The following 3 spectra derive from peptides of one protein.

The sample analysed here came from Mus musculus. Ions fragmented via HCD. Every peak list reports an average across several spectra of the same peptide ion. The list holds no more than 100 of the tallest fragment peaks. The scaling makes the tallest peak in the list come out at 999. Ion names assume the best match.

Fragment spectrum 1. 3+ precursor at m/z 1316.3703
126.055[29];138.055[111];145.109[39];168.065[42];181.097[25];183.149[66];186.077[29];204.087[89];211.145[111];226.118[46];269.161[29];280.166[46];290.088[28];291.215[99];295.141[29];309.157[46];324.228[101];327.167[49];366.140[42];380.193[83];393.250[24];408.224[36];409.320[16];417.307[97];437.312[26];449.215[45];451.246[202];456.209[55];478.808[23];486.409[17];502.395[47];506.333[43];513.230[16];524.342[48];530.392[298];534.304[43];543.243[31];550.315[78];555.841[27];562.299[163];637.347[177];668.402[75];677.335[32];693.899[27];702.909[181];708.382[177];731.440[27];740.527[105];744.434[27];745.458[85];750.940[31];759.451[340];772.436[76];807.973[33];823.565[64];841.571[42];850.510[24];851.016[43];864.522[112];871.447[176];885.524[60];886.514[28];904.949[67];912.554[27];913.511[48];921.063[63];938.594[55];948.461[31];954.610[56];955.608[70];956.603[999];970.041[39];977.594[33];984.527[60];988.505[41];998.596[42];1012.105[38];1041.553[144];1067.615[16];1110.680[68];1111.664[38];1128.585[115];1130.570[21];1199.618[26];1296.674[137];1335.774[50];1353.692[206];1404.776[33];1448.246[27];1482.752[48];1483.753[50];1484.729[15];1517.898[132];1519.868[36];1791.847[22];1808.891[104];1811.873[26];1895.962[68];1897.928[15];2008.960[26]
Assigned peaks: 145.109: cleaved tag, 183.149: int LP-CO, 211.145: int LP, 226.118: int PQ, 291.215: y(1), 309.157: int PTQ-H2O, 324.228: int LPL, 327.167: int PTQ, 380.193: int PGPQ, 417.307: b(1), 437.312: int LPLL, 451.246: y(2), 456.209: int PTQE, 478.808: b(6)^2, 502.395: a(2), 513.230: int PTQEG, 524.342: int PLLLS, 530.392: b(2), 550.315: y(3), 555.841: b(8)^2, 637.347: y(4), 668.402: b(10)^2, 702.909: b(11)-H3PO4^2, 708.382: y(5), 740.527: b(4), 759.451: b(12)-H3PO4^2, 807.973: b(13)-H3PO4^2, 823.565: b(5)-H2O, 841.571: b(5), 864.522: b(14)-H3PO4^2, 871.447: y(6), 904.949: y(16)^2, 913.511: b(14)^2, 921.063: b(15)-H3PO4^2, 938.594: b(6)-H2O, 948.461: y(17)^2, 956.603: b(6), 970.041: b(15)^2, 977.594: b(16)-H3PO4^2, 984.527: y(7), 1041.553: y(8), 1110.680: b(8), 1128.585: y(9), 1199.618: y(10), 1296.674: y(11), 1335.774: b(10), 1353.692: y(12), 1482.752: y(13), 1483.753: y(13) iso1, 1517.898: b(12)-H3PO4, 1791.847: y(16)-NH3, 1808.891: y(16), 1895.962: y(17)
Proposed peptides: {"[iTRAQ4plex]-K[iTRAQ4plex]LPLTDPGPQS[Phospho]LPLLLSPTQEGPASGLYASVC[Carbamidomethyl]K[iTRAQ4plex]": "near certain, 99%"}

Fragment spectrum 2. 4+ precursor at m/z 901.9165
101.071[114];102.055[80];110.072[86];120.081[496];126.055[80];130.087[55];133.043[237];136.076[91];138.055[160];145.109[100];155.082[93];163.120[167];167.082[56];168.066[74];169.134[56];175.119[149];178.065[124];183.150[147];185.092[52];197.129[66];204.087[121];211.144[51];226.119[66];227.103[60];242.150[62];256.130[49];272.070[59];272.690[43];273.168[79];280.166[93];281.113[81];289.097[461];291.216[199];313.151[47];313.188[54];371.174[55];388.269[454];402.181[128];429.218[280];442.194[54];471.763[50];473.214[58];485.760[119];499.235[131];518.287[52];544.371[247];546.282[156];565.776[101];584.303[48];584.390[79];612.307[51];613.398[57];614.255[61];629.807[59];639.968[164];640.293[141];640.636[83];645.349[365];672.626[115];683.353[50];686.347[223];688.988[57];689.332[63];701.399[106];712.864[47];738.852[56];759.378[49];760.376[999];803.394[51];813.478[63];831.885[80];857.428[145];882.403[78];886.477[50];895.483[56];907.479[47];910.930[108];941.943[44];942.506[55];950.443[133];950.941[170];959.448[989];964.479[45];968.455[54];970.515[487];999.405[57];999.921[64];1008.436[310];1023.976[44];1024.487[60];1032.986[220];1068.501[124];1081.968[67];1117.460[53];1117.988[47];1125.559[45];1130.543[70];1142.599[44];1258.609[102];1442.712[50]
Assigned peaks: 101.071: immonium Q, 102.055: immonium E, 120.081: immonium F, 133.043: immonium C(cam), 145.109: cleaved tag, 155.082: int PG, 175.119: y(1), 183.150: int PI-CO, 211.144: int PI, 242.150: int QL, 256.130: int PGT, 272.690: y(3)^2, 273.168: b(1), 289.097: int C[Carbamidomethyl]Q, 313.151: int PGTG, 313.188: int QLA, 371.174: int PIC[Carbamidomethyl], 402.181: int IC[Carbamidomethyl]Q, 442.194: int PGTGE, 473.214: int C[Carbamidomethyl]QLA, 499.235: int PIC[Carbamidomethyl]Q, 518.287: a(3), 544.371: y(3), 546.282: b(3), 613.398: y(4)-H3PO4, 645.349: b(4), 672.626: y(18)^3, 683.353: int PIC[Carbamidomethyl]QLA, 738.852: y(13)-H3PO4^2, 760.376: b(5), 813.478: y(6)-H3PO4, 831.885: y(15)-H3PO4^2, 857.428: b(6), 882.403: y(16)-H3PO4^2, 910.930: y(17)-H3PO4^2, 942.506: a(7), 959.448: y(18)-H3PO4^2, 970.515: b(7), 999.921: y(18)-NH3^2, 1008.436: y(18)^2, 1032.986: y(19)-H3PO4^2, 1068.501: y(20)-H3PO4^2, 1081.968: y(19)^2, 1130.543: b(8), 1142.599: y(10)-H3PO4, 1258.609: b(9), 1442.712: b(11)
Proposed peptides: {"[iTRAQ4plex]-QSWVDPIC[Carbamidomethyl]QLAFPGTGEC[Carbamidomethyl]SSGSGQAES[Phospho]PK[iTRAQ4plex]R": "near certain, 98%"}

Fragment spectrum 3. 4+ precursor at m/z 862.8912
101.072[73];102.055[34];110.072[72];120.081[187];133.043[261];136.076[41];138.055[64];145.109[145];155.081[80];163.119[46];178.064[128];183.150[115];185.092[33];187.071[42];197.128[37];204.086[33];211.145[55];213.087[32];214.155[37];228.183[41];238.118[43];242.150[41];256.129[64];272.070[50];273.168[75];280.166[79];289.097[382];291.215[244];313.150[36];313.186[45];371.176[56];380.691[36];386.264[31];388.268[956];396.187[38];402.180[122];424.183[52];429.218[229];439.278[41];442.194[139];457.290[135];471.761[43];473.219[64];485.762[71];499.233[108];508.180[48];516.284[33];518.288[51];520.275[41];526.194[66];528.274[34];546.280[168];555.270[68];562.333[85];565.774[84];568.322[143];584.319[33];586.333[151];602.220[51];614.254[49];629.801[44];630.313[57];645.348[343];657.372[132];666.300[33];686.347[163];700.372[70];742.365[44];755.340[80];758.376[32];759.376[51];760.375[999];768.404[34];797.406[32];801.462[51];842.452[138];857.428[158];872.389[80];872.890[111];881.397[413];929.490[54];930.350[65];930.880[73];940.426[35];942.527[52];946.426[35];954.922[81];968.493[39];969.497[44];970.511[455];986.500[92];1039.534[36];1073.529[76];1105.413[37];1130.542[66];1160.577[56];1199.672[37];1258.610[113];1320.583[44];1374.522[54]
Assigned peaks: 101.072: immonium Q, 102.055: immonium E, 120.081: immonium F, 133.043: immonium C(cam), 145.109: cleaved tag, 155.081: int PG, 183.150: int PI-CO, 185.092: int DP-CO, 187.071: int GE, 211.145: int PI, 213.087: int DP, 214.155: int QL-CO, 238.118: int PGT-H2O, 242.150: int QL, 256.129: int PGT, 273.168: b(1), 289.097: int C[Carbamidomethyl]Q, 291.215: y(1), 313.150: int PGTG, 313.186: int QLA, 371.176: int PIC[Carbamidomethyl], 388.268: y(2), 402.180: int IC[Carbamidomethyl]Q, 442.194: int PGTGE, 457.290: y(3)-H3PO4, 473.219: int C[Carbamidomethyl]QLA, 499.233: int PIC[Carbamidomethyl]Q, 518.288: a(3), 528.274: b(3)-H2O, 546.280: b(3), 555.270: y(3), 586.333: y(4)-H3PO4, 602.220: int PGTGEC[Carbamidomethyl], 645.348: b(4), 657.372: y(5)-H3PO4, 666.300: y(4)-H2O, 742.365: b(5)-H2O, 755.340: y(5), 760.375: b(5), 842.452: y(7)-H3PO4, 857.428: b(6), 881.397: y(17)-H3PO4^2, 929.490: y(8)-H3PO4, 940.426: y(7), 942.527: a(7), 954.922: y(18)-H3PO4^2, 970.511: b(7), 986.500: y(9)-H3PO4, 1073.529: y(10)-H3PO4, 1130.542: b(8), 1160.577: y(11)-H3PO4, 1258.610: b(9)
Proposed peptides: {"[iTRAQ4plex]-QSWVDPIC[Carbamidomethyl]QLAFPGTGEC[Carbamidomethyl]SSGSGQAES[Phospho]PK[iTRAQ4plex]": "near certain, 99%"}

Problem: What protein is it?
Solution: Docking protein 3 (Dok3, Q9QZK7).

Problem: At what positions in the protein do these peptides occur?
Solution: QSWVDPICQLAFPGTGECSSGSGQAESPK (112-140), QSWVDPICQLAFPGTGECSSGSGQAESPKR (112-141), KLPLTDPGPQSLPLLLSPTQEGPASGLYASVCK (298-330).

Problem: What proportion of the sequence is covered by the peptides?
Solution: Residues covered: 63; residues in the protein: 444; coverage: 14%.